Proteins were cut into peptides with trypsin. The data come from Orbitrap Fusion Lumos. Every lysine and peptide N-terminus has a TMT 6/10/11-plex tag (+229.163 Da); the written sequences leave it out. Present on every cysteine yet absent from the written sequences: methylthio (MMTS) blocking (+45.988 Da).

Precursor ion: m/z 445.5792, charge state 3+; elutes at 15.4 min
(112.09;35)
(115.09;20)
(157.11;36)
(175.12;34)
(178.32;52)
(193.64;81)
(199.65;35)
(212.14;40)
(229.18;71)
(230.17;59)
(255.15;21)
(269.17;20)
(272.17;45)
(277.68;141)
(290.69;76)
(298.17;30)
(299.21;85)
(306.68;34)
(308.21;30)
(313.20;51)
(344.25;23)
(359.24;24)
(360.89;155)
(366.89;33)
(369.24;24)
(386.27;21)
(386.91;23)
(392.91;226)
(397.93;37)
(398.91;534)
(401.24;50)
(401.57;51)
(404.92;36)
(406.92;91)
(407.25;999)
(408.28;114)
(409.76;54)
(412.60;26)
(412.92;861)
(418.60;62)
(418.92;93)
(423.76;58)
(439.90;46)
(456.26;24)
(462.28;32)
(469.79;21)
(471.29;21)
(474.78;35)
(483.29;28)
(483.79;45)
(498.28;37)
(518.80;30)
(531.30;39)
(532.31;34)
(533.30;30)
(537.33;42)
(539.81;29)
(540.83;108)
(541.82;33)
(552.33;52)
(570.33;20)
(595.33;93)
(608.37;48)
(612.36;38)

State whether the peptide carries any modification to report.
Yes; phosphorylation on S3.

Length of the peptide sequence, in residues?
It contains 9 residues.

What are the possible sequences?
RVS[+79.9663]APSRPR
How sure: 99%

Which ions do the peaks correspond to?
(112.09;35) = immonium R-NH3
(115.09;20) = unknown
(157.11;36) = y1-H2O+
(175.12;34) = y1+
(178.32;52) = unknown
(193.64;81) = b1++
(199.65;35) = unknown
(212.14;40) = unknown
(229.18;71) = unknown
(230.17;59) = intact tag
(255.15;21) = y2-NH3+
(269.17;20) = unknown
(272.17;45) = y2+
(277.68;141) = b3-H3PO4++
(290.69;76) = unknown
(298.17;30) = y5-NH3++
(299.21;85) = unknown
(306.68;34) = y5++
(308.21;30) = unknown
(313.20;51) = b4-H3PO4++
(344.25;23) = unknown
(359.24;24) = unknown
(360.89;155) = unknown
(366.89;33) = unknown
(369.24;24) = unknown
(386.27;21) = b1+
(386.91;23) = unknown
(392.91;226) = unknown
(397.93;37) = unknown
(398.91;534) = unknown
(401.24;50) = unknown
(401.57;51) = unknown
(404.92;36) = unknown
(406.92;91) = unknown
(407.25;999) = unknown
(408.28;114) = unknown
(409.76;54) = unknown
(412.60;26) = unknown
(412.92;861) = precursor-H3PO4+++
(418.60;62) = unknown
(418.92;93) = unknown
(423.76;58) = unknown
(439.90;46) = precursor-NH3+++
(456.26;24) = unknown
(462.28;32) = unknown
(469.79;21) = unknown
(471.29;21) = unknown
(474.78;35) = unknown
(483.29;28) = b7-H3PO4++
(483.79;45) = unknown
(498.28;37) = y4-NH3+
(518.80;30) = unknown
(531.30;39) = unknown
(532.31;34) = unknown
(533.30;30) = unknown
(537.33;42) = unknown
(539.81;29) = unknown
(540.83;108) = unknown
(541.82;33) = unknown
(552.33;52) = unknown
(570.33;20) = unknown
(595.33;93) = y5-NH3+
(608.37;48) = unknown
(612.36;38) = y5+

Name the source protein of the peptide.
Smoothelin-like protein 1 (Smtnl1, Q99LM3), residues 299 to 307.